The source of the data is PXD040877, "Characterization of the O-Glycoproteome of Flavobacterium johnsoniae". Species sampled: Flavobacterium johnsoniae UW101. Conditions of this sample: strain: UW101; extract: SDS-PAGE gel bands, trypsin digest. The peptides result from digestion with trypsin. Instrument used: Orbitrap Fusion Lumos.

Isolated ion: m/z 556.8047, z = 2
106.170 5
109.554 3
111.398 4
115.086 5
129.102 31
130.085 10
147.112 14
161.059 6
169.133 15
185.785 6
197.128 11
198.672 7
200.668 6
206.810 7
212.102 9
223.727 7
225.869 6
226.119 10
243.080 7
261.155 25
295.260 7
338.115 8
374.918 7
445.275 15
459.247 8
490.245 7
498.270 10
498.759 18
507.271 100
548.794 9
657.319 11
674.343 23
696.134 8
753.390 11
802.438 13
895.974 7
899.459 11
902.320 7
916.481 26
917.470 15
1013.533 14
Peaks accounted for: y1 +K = 147.112; y2 +N = 261.155; y4 +AL = 445.275; y6 +ND = 674.343; y7 +K = 802.438; y8 +N = 916.481; y9 +P = 1013.533; y9²⁺ = 507.271; b2 +VP = 197.128; y1-H2O = 129.102; y1-NH3 = 130.085; y6-NH3 = 657.319; y8-NH3 = 899.459; y9-H2O²⁺ = 498.270; y9-NH3²⁺ = 498.759; a2 = 169.133; int(PN) = 212.102
Candidates, best first:
  VPNKNDALNK: almost certain, 99%
Molecular formula: C47H81N15O16; Theoretical neutral mass: 1111.5986 Da; Precursor error: -3.3 ppm; Matched intensity: 67%; Backbone bonds with an ion: 7 of 9; Source protein: SprD (sprD, A1E5U4); Residues: 1402-1411; Protein's organism: Flavobacterium johnsoniae; Measured neutral mass: 1111.595 Da; Order not fixed by the main ion series: N5-D6, A7-L8